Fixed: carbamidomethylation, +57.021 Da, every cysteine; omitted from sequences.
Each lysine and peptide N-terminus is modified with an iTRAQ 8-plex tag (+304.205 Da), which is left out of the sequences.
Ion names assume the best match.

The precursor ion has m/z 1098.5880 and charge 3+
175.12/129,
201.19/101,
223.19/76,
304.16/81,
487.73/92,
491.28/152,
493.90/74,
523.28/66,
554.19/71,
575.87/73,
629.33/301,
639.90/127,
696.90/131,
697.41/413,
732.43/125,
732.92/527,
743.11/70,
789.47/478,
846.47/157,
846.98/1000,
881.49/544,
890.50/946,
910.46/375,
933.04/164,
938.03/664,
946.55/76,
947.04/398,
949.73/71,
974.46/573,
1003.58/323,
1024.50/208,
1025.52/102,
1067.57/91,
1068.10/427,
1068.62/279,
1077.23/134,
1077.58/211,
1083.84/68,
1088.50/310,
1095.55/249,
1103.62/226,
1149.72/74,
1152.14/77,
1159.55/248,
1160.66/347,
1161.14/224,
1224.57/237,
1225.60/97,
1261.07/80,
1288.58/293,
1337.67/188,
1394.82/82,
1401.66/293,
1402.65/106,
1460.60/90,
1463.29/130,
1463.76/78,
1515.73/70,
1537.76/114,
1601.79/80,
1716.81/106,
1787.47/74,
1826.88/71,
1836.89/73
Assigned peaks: {"175.12": "y1 +R", "304.16": "y2 +E", "629.33": "y5 +PVE", "974.46": "y8 +PTM(+15.99)", "487.73": "y8++", "1088.50": "y9 +N", "1159.55": "y10 +A", "1288.58": "y11 +E", "1401.66": "y12 +L", "1601.79": "y14 +SL", "1716.81": "y15 +D", "491.28": "b2 +AD", "639.90": "b6++", "697.41": "b7++ +D", "732.92": "b8++ +A", "789.47": "b9++ +I", "846.98": "b10++ +D", "890.50": "b11++ +S", "947.04": "b12++ +L", "1003.58": "b13++ +L", "1068.10": "b14++ +E", "1103.62": "b15++ +A", "1160.66": "b16++ +N", "910.46": "y8-CH4SO", "1024.50": "y9-CH4SO", "1337.67": "y12-CH4SO", "881.49": "b11-H2O++", "938.03": "b12-H2O++", "1152.14": "b16-NH3++"}
Putative IDs:
#1 ADKLLEDAIDSLLEANPTM(+15.99)PVEER, probability 0.99
PTMs: oxidation on M19; Precursor error: +3.0 ppm; Explained intensity: 71%; Backbone bonds with an ion: 15 of 23; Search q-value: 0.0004; Protein: glycine--tRNA ligase (PTTT1_LOCUS54083, A0A8J9SY75); Taxon: Phaeodactylum tricornutum

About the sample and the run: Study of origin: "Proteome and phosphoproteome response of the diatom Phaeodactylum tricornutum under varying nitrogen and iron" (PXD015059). This sample is of Phaeodactylum tricornutum origin. Experimental condition: material: cells. Peptides were produced with trypsin as the protease. Instrument | LTQ Orbitrap Velos.